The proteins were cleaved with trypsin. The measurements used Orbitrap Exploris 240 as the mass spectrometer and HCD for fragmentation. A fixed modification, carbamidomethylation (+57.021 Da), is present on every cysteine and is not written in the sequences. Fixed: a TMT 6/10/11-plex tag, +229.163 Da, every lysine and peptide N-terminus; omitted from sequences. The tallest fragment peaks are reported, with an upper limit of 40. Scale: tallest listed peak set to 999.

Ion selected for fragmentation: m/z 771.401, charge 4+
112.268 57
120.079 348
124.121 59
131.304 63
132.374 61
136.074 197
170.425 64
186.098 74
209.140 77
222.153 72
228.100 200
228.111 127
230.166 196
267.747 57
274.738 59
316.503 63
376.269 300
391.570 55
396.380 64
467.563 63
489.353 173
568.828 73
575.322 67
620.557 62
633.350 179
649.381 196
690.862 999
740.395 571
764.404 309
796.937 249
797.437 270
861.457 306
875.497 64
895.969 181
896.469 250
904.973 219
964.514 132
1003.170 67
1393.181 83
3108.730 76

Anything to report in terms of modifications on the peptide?
Nope.

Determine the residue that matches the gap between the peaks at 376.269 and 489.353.
It works out to 113.084, which fits leucine or isoleucine (L/I) (residue mass 113.084).

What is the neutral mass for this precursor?
With 1.00728 as the proton mass, (m/z − 1.00728) × 4 = 3081.575 Da.

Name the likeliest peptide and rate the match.
ESSKVFEDVLESFYSIDCIK [very strong, 99%]

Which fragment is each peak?
immonium F = 120.079, immonium Y = 136.074, intact tag = 230.166, y1 = 376.269, y2 = 489.353, b6^2 = 568.828, b7^2 = 633.350, y3 = 649.381, b8^2 = 690.862, b9^2 = 740.395, y4 = 764.404, b10^2 = 796.937, b10^2 isotope = 797.437, b11^2 = 861.457, b12-H2O^2 = 895.969, b12-H2O^2 isotope = 896.469, b12^2 = 904.973, y6 = 964.514

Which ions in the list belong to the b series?
b6, b7, b8, b9, b10, b11 and b12.

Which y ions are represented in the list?
y1, y2, y3, y4 and y6.